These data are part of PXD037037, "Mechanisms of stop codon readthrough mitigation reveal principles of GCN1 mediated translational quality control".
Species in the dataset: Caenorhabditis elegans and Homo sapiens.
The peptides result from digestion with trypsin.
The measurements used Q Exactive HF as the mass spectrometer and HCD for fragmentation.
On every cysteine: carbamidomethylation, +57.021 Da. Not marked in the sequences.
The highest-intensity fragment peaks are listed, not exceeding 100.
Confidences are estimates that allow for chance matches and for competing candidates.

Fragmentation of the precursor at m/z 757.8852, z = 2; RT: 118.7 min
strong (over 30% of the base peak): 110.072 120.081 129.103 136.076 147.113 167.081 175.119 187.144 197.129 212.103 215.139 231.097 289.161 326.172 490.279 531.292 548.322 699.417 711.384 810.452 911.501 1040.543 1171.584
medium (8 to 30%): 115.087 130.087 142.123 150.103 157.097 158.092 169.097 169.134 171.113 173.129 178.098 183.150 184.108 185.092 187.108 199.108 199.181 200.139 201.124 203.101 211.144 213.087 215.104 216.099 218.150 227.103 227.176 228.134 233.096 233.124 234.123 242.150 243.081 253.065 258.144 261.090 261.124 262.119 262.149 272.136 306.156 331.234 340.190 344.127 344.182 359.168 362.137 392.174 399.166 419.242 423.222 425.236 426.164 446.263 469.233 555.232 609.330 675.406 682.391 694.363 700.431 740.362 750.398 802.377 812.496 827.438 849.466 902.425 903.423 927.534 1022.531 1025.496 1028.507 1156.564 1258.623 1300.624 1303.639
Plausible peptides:
#1 LTEMETVYPYIR (0.99)
Molecular formula: C69H107N15O21S; Mass error: +4.7 ppm; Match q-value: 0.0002; Protein: Protein ctg-1 (ctg-1, O17907); Location: 327-338; Order not shown by the fragments: L1-T2, P9-I11
Annotation: 136.076 -> imm. Y, 158.092 -> y1-NH3, 175.119 -> y1, 187.144 -> a2, 197.129 -> b2-H2O, 215.139 -> b2, 326.172 -> b3-H2O, 344.127 -> TEM-H2O internal, 344.182 -> b3, 362.137 -> TEM internal, 531.292 -> y4-NH3, 548.322 -> y4, 694.363 -> y5-NH3, 711.384 -> y5, 810.452 -> y6, 911.501 -> y7, 1022.531 -> y8-H2O, 1040.543 -> y8, 1171.584 -> y9, 1300.624 -> y10